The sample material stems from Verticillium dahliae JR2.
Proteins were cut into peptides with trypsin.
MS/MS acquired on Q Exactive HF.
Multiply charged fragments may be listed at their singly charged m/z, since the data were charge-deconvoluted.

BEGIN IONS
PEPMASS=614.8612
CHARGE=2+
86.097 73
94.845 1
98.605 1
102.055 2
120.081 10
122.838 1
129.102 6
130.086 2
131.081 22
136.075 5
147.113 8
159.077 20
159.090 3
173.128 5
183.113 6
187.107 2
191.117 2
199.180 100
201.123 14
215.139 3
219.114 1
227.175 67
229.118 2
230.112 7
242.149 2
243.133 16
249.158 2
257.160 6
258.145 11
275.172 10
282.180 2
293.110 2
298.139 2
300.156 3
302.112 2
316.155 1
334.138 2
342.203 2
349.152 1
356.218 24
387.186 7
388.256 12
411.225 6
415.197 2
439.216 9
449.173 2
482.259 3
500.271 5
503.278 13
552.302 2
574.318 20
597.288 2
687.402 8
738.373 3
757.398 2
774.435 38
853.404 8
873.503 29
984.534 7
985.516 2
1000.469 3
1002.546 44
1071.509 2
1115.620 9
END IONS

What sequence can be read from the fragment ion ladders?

Precursor (2+) at m/z 614.8612: neutral mass 1227.708 Da.

y ions: C-terminus first, starting mass water plus a proton (19.018):
y1 147.113: +128.095 = K
y2 275.172: +128.059 = Q
y3 388.256: +113.084 = L/I
y4 503.278: +115.022 = D
y5 574.318: +71.040 = A
y6 687.402: +113.084 = L/I
y7 774.435: +87.033 = S
y8 873.503: +99.068 = V
y9 1002.546: +129.043 = E
y10 1115.620: +113.074 = L/I
From: last y ion; to: whole peptide (MH+); difference: 113.10 = L/I

b ladder, starting at 1.007 for a proton, read from the N-terminus:
b2 227.175: +226.168 = a mass that would fit L/I + L/I
b3 356.218: +129.043 = E

This spectrum was matched to ILEVSLADLQK, which has a computed mass of 1227.707 Da. The steps do not tell L from I, so the letters chosen there are not shown by the ladders.

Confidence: 99%
Interpreted peaks:
147.11 y1
275.17 y2
388.26 y3
503.28 y4
574.32 y5
687.40 y6
774.44 y7
873.50 y8
1002.55 y9
1115.62 y10
227.18 b2
356.22 b3
129.10 y1-H2O
130.09 y1-NH3
257.16 y2-H2O
258.15 y2-NH3
984.53 y9-H2O
985.52 y9-NH3
199.18 a2
173.13 internal-SL-CO
183.11 internal-SL-H2O
187.11 internal-VS
201.12 internal-SL
215.14 internal-LE-CO
229.12 internal-EV
242.15 internal-LQ
243.13 internal-LE
300.16 internal-LAD
342.20 internal-LEV
387.19 internal-SLAD
86.10 imm L/I
102.06 imm E